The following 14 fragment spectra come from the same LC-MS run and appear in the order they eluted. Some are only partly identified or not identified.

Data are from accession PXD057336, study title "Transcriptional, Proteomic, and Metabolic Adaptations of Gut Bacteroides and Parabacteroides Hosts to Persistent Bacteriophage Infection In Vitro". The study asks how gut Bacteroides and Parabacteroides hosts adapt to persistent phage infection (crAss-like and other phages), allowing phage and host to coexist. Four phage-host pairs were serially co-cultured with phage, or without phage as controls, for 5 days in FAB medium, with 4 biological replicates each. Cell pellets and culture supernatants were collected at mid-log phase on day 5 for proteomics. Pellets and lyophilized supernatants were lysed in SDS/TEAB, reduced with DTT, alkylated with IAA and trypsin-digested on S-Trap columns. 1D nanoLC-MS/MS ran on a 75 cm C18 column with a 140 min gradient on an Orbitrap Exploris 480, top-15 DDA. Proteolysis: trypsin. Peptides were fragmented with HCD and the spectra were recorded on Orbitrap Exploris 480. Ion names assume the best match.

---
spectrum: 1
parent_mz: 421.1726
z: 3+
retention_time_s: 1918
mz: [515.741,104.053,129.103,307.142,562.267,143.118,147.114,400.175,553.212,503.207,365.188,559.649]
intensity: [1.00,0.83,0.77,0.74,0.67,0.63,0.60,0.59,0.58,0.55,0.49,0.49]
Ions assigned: imm(M) 104.053; y1-H2O 129.103; y1 147.114; y2 307.142; y4 553.212; b6 562.267
Assignment: KM[Oxidation]TGAGM[Oxidation]MDC[Carbamidomethyl]K, 0.70 / KM[Oxidation]TGAGMM[Oxidation]DC[Carbamidomethyl]K, 0.15 / other, 0.15
Too few site-determining ions to place the modification firmly.

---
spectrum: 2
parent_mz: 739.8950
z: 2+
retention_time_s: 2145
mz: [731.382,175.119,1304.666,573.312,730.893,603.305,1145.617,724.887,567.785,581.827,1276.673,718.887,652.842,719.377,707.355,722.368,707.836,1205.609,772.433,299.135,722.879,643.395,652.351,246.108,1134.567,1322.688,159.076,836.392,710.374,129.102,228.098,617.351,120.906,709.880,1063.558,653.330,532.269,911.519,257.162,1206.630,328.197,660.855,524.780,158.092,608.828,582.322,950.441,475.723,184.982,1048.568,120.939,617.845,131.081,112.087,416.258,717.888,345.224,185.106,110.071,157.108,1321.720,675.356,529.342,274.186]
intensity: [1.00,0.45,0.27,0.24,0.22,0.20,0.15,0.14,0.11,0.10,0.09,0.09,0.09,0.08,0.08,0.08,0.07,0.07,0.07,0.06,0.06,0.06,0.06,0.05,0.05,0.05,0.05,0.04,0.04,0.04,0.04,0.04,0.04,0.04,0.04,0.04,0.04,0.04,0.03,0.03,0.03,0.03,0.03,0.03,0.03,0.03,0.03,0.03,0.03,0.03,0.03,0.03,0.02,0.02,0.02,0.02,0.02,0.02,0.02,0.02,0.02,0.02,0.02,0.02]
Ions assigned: imm(H) 110.071; imm(R-NH3) 112.087; a2 131.081; y1-H2O 157.108; y1-NH3 158.092; b2 159.076; y1 175.119; b3-H2O 228.098; b3 246.108; y2-NH3 257.162; y2 274.186; b4-H2O 299.135; y3-NH3 328.197; y3 345.224; y4 416.258; b9(2+) 475.723; y9-NH3(2+) 524.780; y5 529.342; b10(2+) 532.269; b11(2+) 567.785; y10-NH3(2+) 573.312; y10(2+) 581.827; b12(2+) 603.305; y11-NH3(2+) 608.828; y11(2+) 617.351; y6 643.395; y12-NH3(2+) 652.351; b13(2+) 652.842; y12(2+) 660.855; b7 707.355; prec-H2O(2+) 730.893; prec-NH3(2+) 731.382; y7 772.433; b8 836.392; y8-NH3 911.519; b9 950.441; y9-NH3 1048.568; b11 1134.567; y10-NH3 1145.617; b12 1205.609; a13 1276.673; b13 1304.666
Assignment: SASAPHRENLAAVR, 0.99
Calculated mass: 1477.7750 Da

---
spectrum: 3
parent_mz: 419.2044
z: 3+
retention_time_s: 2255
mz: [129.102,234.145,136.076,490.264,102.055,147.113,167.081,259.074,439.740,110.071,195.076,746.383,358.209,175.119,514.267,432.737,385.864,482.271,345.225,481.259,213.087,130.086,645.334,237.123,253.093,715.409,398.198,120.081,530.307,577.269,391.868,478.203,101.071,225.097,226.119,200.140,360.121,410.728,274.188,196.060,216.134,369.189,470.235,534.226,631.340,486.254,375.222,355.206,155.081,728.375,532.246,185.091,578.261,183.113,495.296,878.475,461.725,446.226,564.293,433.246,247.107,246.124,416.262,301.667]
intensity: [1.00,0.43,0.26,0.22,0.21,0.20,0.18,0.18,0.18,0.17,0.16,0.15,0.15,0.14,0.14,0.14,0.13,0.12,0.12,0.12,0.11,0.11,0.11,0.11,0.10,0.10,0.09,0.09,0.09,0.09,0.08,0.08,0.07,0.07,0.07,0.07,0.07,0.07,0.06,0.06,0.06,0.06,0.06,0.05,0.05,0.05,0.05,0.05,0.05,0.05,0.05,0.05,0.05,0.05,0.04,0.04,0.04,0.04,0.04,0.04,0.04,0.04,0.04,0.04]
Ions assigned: a1 102.055; y1-H2O 129.102; y1-NH3 130.086; imm(Y) 136.076; y1 147.113; b2-CH4SO 213.087; y2-H2O 216.134; y2 234.145; b2-H2O 259.074; y5(2+) 301.667; y6(2+) 358.209; b3-H2O 360.121; internal-RPD 369.189; y7(2+) 439.740; y4 446.226; y8-H2O(2+) 481.259; internal-LRPD 482.271; y8(2+) 490.264; internal-YLRP 530.307; y6 715.409; b6-CH4SO 746.383; y7 878.475
Assignment: EM[Oxidation]TYLRPDSK, 0.99
Calculated mass: 1254.5914 Da; Organism: Bacteroides intestinalis

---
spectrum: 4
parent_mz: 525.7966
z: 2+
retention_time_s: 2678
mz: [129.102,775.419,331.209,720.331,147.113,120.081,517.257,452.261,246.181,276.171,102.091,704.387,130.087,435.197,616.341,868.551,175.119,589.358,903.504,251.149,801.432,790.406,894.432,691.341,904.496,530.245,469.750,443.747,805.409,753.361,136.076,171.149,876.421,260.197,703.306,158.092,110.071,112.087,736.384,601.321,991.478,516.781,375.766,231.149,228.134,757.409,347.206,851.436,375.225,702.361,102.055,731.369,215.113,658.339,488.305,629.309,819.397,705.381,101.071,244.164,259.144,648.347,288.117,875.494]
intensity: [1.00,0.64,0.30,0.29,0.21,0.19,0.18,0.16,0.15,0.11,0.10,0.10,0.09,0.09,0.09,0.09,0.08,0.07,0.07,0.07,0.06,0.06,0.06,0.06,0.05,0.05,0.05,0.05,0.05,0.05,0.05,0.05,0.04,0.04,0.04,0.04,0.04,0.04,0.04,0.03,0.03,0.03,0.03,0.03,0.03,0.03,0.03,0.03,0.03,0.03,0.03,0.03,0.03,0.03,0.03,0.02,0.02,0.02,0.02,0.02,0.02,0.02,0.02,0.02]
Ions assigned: imm(E) 102.055; imm(F) 120.081; y1-H2O 129.102; y1-NH3 130.087; y1 147.113; y2 246.181; b2-NH3 259.144; b2 276.171; internal-ADT 288.117; b3 347.206; y3 375.225; y8-NH3(2+) 443.747; y8(2+) 452.261; y4 488.305; y5 589.358; y6 704.387; y7-H2O 757.409; y7 775.419; b7 805.409; y8 903.504
Assignment: FKADTLEVK, 0.99
Calculated mass: 1049.5757 Da
Likely co-fragmented peptide: RYDLGDVGR, charge 2, m/z 525.77; its peaks: y1 175.119; y3 331.209; b3 435.197; y6 616.341; b6 720.331; y7 731.369; b7 819.397; b8 876.421; y8 894.432

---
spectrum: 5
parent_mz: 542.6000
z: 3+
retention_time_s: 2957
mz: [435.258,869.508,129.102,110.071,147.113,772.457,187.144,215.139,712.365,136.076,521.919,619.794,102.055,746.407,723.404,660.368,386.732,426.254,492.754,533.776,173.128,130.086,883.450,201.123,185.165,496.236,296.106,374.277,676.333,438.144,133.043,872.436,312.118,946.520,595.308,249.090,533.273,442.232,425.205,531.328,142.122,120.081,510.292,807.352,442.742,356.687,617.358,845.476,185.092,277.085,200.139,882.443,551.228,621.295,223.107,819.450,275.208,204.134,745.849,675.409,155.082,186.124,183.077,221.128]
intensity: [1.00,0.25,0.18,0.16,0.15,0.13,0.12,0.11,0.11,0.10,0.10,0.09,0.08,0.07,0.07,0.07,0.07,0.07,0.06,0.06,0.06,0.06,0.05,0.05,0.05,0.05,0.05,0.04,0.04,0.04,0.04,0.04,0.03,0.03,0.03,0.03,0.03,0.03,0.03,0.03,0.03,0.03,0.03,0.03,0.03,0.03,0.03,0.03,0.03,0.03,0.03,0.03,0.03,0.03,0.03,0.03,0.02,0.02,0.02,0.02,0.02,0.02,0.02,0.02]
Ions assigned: imm(E) 102.055; y1-H2O 129.102; y1-NH3 130.086; a1 133.043; imm(Y) 136.076; y1 147.113; a2 296.106; y3 374.277; b3 438.144; b4 551.228; y5 617.358; y6 746.407; y7 845.476; y8 946.520
Assignment: C[Carbamidomethyl]YNIETVEDQKVK, 0.90
Calculated mass: 1624.7767 Da; Organism: Bacteroides intestinalis

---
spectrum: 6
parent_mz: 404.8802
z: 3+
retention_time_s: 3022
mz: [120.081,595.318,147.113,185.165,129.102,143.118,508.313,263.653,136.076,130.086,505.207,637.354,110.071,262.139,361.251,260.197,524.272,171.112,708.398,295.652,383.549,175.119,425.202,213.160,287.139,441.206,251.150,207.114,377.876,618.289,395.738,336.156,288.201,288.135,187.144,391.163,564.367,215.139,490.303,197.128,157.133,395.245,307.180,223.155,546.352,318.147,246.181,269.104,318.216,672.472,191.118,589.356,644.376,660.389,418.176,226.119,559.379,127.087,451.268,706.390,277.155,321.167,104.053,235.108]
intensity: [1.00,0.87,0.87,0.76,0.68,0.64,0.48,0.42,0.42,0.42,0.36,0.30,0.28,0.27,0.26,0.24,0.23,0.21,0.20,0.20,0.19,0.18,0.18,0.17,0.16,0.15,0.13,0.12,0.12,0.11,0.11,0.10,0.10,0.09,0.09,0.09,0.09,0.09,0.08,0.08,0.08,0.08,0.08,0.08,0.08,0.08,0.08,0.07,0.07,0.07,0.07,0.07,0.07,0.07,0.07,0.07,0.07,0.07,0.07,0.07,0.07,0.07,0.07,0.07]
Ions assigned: imm(M) 104.053; imm(F) 120.081; y1-H2O 129.102; y1-NH3 130.086; y1 147.113; y2 260.197; internal-SFT-H2O 318.147; internal-SFT 336.156; prec-CH4SO(3+) 383.549; b3 391.163; b4-CH4SO 441.206; y4-H2O 490.303; b4 505.207; y4 508.313; b5 618.289
Assignment: M[Oxidation]DKNISFTLK, 0.99
Calculated mass: 1211.6220 Da

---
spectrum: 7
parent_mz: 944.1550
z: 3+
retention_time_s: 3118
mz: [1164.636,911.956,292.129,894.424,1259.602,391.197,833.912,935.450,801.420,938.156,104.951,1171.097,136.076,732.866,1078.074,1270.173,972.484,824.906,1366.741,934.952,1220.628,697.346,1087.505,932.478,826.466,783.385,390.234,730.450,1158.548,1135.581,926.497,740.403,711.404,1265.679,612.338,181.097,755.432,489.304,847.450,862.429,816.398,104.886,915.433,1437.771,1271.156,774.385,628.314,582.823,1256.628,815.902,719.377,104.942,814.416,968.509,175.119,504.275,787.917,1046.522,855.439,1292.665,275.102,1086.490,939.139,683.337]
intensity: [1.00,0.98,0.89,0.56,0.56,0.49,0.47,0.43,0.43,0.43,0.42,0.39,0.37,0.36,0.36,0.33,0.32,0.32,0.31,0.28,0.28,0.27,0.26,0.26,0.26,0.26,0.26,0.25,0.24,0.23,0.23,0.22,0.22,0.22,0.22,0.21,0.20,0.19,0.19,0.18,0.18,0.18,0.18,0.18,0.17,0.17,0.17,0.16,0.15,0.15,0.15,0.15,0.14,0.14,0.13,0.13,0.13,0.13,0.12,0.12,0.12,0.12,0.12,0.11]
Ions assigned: imm(Y) 136.076; b2-NH3 275.102; b2 292.129; y4 390.234; b3 391.197; y5 504.275; y11(2+) 582.823; b12(2+) 697.346; y14(2+) 719.377; b13(2+) 732.866; y7 740.403; b14-H2O(2+) 774.385; b14(2+) 783.385; y15(2+) 787.917; b15-H2O(2+) 824.906; b15(2+) 833.912; y8 855.439; prec-H2O(3+) 938.156; y9 968.509; y20(2+) 1078.074; y21(2+) 1135.581; y11 1164.636; y22(2+) 1171.097; y23(2+) 1220.628; b11 1256.628; y12 1265.679; y24(2+) 1270.173; y13 1366.741; y14 1437.771
Assignment: YQVVADHKSEVHATTPVLDHVNAATK, 0.99
Calculated mass: 2829.4410 Da

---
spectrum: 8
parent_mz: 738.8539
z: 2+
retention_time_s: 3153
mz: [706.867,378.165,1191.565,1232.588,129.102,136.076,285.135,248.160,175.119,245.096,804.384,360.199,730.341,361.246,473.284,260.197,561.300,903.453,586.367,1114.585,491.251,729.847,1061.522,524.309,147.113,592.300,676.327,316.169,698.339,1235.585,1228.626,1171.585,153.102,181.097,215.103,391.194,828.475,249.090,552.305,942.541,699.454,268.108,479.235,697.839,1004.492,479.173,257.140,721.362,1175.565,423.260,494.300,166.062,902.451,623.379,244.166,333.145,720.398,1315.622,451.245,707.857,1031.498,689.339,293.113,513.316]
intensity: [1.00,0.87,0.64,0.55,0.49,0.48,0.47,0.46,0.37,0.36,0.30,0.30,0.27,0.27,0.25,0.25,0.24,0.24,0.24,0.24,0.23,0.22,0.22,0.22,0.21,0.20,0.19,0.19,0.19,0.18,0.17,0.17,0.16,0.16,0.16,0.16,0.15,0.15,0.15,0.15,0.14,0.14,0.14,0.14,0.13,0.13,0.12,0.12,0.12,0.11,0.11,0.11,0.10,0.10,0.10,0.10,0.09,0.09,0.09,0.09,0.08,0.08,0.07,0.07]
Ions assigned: y1 175.119; b2 249.090; y3 360.199; y4 473.284; y5 586.367; y6 699.454; prec-NH3(2+) 730.341; y8 942.541; y10 1114.585; y11 1228.626
Assignment: M[Oxidation]TNGDNEIIIANR, 0.90
Calculated mass: 1475.7038 Da

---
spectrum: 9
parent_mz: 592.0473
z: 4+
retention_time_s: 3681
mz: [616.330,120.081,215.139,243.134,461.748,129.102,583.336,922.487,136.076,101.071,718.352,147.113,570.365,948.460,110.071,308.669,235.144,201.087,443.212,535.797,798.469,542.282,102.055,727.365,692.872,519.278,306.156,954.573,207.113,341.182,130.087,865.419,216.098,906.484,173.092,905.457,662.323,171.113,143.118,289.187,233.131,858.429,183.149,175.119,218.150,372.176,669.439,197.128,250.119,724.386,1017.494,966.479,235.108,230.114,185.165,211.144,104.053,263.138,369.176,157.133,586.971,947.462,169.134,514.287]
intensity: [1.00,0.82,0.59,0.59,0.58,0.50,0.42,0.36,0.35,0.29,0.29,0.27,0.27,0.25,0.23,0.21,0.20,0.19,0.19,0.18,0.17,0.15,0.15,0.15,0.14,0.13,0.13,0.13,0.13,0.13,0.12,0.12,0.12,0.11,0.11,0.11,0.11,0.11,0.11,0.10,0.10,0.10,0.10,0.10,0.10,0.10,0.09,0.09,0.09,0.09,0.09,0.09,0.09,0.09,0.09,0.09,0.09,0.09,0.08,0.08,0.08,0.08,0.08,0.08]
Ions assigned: imm(Q) 101.071; imm(E) 102.055; imm(H) 110.071; imm(F) 120.081; y1-H2O 129.102; y1-NH3 130.087; y1 147.113; a2 215.139; y2 218.150; b2 243.134; y3 289.187; internal-PAH 306.156; y6(2+) 308.669; b3 372.176; b4 443.212; a5 514.287; y5 519.278; b5 542.282; y6 616.330; y7-NH3 727.365; y8 858.429
Assignment: LEEAVPAHPVTDFTNQPTEAAK, 0.90
Calculated mass: 2364.1598 Da

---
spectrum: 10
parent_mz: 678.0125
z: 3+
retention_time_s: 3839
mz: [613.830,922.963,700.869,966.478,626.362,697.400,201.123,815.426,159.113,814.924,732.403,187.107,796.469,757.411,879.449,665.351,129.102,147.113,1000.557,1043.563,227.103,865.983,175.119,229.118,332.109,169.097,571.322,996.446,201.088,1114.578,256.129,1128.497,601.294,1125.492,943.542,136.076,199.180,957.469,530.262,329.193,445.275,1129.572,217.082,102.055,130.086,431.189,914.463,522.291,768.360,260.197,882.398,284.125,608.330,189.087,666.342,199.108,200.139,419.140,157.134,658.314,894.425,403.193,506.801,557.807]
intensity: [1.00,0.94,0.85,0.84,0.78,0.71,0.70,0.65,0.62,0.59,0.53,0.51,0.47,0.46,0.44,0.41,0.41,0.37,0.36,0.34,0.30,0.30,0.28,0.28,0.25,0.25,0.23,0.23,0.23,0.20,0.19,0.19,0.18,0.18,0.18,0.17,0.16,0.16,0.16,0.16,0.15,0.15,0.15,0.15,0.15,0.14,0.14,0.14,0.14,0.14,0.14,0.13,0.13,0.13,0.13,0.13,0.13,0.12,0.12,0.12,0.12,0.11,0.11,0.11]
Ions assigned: imm(E) 102.055; y1-H2O 129.102; y1-NH3 130.086; y1 147.113; a2 159.113; b2-H2O 169.097; b2 187.107; internal-SE-CO 189.087; internal-DL-CO 201.123; internal-SE 217.082; internal-DL 229.118; b3-H2O 256.129; y2 260.197; internal-SED 332.109; internal-SSED 419.140; y4 445.275; y9(2+) 522.291; y10(2+) 557.807; y11(2+) 608.330; y12(2+) 665.351; y13(2+) 700.869; y14(2+) 757.411; y15(2+) 814.924; y15(2+) isotope 815.426; y16(2+) 879.449; y17(2+) 922.963; y18-H2O(2+) 957.469; y18(2+) 966.478; y9 1043.563
Assignment: VSSEDLANTAPVRMDNALK picked at isotope +1, 0.90
Calculated mass: 2030.0103 Da
Likely co-fragmented peptide: GAPEGFVAPVTPGR, charge 2, m/z 677.86; its peaks: y1 175.119; y3 329.193; y6 626.362; y7 697.400; y8 796.469; y9 943.542; y10 1000.557

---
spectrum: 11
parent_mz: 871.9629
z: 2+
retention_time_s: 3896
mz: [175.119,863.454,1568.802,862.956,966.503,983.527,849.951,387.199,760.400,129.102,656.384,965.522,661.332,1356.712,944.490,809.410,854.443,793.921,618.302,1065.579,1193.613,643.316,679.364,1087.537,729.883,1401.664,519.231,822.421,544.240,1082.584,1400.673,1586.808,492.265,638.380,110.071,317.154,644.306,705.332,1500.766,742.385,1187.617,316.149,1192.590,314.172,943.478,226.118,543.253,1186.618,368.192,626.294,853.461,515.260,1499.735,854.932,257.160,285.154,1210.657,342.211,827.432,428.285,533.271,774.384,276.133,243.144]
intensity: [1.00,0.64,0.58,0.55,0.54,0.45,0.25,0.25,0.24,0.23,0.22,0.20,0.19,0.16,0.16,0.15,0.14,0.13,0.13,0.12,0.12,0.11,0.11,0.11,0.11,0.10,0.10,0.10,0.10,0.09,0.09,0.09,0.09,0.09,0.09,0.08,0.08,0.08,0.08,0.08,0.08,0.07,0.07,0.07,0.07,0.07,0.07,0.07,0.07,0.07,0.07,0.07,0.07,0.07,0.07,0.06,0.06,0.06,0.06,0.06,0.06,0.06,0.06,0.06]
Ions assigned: a2 129.102; y1 175.119; a4 257.160; internal-FQ 276.133; b4 285.154; b5-H2O 368.192; y3 387.199; y8(2+) 492.265; b6-H2O 515.260; b6 533.271; y5-H2O 638.380; b7-H2O 643.316; b7-NH3 644.306; y5 656.384; b7 661.332; y11(2+) 679.364; y12(2+) 729.883; b8-H2O 742.385; b8 760.400; y14(2+) 793.921; y15(2+) 822.421; prec-H2O(2+) 862.956; prec-NH3(2+) 863.454; y8-H2O 965.522; y8-NH3 966.503; y8 983.527; y9-NH3 1065.579; y9 1082.584; b11 1087.537; y10-NH3 1193.613; y10 1210.657; b13 1356.712; b15 1568.802; y14 1586.808
Assignment: VGGATFQVPTEIRPDR, 0.99
Calculated mass: 1741.9111 Da

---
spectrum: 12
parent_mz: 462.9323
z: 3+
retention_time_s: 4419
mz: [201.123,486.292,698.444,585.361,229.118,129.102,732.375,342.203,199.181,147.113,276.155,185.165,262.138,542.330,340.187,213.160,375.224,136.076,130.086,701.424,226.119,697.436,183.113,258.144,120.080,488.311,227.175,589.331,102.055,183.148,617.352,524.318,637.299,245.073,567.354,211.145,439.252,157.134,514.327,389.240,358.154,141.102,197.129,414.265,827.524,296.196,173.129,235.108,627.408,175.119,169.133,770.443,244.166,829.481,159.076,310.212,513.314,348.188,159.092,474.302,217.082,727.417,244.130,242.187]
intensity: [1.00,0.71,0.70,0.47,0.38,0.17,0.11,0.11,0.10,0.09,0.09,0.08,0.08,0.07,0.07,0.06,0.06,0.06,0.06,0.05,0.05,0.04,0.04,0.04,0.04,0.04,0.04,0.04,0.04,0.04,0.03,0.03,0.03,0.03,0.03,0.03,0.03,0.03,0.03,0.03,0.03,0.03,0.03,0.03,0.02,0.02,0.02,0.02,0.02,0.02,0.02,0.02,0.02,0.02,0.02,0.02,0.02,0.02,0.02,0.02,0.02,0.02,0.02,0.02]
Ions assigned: imm(E) 102.055; y1-H2O 129.102; y1-NH3 130.086; b3-H2O(2+) 141.102; y1 147.113; b2 242.187; y2-H2O 244.130; y2 262.138; y3 375.224; y4 488.311; b6-H2O 524.318; b6 542.330; y5 617.352; y6 732.375; b8 770.443
Assignment: KIGVGSLDELIDK, 0.90
Calculated mass: 1385.7766 Da; Organism: Bacteroides intestinalis

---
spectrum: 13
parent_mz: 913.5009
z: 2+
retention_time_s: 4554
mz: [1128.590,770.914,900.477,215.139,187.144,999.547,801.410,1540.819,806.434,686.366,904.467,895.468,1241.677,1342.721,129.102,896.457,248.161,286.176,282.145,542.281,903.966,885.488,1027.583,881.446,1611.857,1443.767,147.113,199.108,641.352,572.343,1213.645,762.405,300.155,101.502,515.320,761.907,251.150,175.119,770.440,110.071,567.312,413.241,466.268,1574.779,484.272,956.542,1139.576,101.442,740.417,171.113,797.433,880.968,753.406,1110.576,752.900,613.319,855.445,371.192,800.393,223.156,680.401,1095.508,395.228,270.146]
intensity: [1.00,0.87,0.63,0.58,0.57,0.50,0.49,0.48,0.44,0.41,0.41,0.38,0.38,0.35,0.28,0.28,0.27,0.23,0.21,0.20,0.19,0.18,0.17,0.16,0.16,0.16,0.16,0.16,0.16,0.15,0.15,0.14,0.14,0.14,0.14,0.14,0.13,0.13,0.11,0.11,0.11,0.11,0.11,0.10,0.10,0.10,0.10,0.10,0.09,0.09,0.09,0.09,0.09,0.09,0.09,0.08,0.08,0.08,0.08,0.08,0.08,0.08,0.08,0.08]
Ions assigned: y1-H2O 129.102; y1 147.113; internal-GI 171.113; a2 187.144; internal-PT 199.108; b2 215.139; y2 248.161; internal-APT 270.146; internal-PTT-H2O 282.145; b3 286.176; internal-PTT 300.155; internal-APTT 371.192; internal-PTTI 413.241; b5-H2O 466.268; b5 484.272; y5 515.320; internal-PTTIE 542.281; b6-H2O 567.312; y6 572.343; internal-PTTIEV 641.352; b7-H2O 680.401; y15-H2O(2+) 761.907; y15-NH3(2+) 762.405; y15(2+) 770.914; y16-H2O(2+) 797.433; y8 801.410; y16(2+) 806.434; y9 900.477; y10 999.547; y11-H2O 1110.576; y11 1128.590; y12 1241.677; y13 1342.721; y14 1443.767; y15 1540.819; y16 1611.857
Assignment: TIAPTTIEVVDNGPGITK, 0.99
Calculated mass: 1824.9833 Da

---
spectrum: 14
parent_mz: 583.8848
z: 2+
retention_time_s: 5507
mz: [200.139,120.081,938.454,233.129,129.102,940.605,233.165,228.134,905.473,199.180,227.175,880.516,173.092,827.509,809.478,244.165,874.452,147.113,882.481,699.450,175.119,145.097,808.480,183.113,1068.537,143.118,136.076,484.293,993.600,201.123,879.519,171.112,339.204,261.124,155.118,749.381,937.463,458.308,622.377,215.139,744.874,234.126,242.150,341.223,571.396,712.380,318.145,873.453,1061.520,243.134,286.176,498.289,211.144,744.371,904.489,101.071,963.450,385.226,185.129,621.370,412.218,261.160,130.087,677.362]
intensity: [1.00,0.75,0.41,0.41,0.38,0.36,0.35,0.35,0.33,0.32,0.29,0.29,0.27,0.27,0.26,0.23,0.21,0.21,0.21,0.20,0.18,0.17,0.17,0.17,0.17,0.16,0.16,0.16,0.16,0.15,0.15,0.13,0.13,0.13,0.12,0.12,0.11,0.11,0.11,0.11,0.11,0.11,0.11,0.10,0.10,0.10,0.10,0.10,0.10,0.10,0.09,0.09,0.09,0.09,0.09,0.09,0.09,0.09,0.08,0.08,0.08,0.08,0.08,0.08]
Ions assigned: imm(Q) 101.071; y1 175.119; a2 199.180; b2 227.175; y4 458.308; y5 571.396; y6 699.450; y7 827.509
Assignment: ILLQQLGIIR, 0.99
Calculated mass: 1165.7547 Da